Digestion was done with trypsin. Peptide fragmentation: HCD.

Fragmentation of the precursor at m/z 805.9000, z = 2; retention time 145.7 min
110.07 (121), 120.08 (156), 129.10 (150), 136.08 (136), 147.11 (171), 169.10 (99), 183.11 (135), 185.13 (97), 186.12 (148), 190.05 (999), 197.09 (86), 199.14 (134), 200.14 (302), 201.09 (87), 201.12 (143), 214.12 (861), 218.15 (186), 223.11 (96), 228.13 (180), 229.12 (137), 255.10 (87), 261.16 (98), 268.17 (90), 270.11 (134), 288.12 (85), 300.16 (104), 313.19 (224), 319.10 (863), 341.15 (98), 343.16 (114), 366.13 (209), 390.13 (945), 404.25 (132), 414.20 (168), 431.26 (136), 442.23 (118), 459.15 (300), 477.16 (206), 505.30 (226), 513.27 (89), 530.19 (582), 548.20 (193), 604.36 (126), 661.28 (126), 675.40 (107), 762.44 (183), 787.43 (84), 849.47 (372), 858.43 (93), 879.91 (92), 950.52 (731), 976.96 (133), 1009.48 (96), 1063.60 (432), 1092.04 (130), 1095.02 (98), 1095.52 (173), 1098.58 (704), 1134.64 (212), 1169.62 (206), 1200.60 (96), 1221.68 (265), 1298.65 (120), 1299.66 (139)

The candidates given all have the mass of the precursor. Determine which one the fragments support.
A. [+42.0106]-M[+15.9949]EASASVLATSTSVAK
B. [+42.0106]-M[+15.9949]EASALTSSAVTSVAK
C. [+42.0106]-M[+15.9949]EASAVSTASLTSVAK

B, sequence [+42.0106]-M[+15.9949]EASALTSSAVTSVAK.

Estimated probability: 0.99
Peaks accounted for: 129.10 -> y1-H2O+; 147.11 -> y1+; 185.13 -> int. AL; 190.05 -> b1+; 200.14 -> y2-H2O+; 201.09 -> int. EA; 201.12 -> y2-NH3+; 218.15 -> y2+; 255.10 -> b2-CH4SO+; 270.11 -> int. EAS-H2O; 288.12 -> int. EAS; 319.10 -> b2+; 390.13 -> b3+; 404.25 -> y4+; 459.15 -> b4-H2O+; 477.16 -> b4+; 505.30 -> y5+; 530.19 -> b5-H2O+; 548.20 -> b5+; 604.36 -> y6+; 661.28 -> b6+; 675.40 -> y7+; 762.44 -> y8+; 849.47 -> y9+; 950.52 -> y10+; 1063.60 -> y11+; 1134.64 -> y12+; 1221.68 -> y13+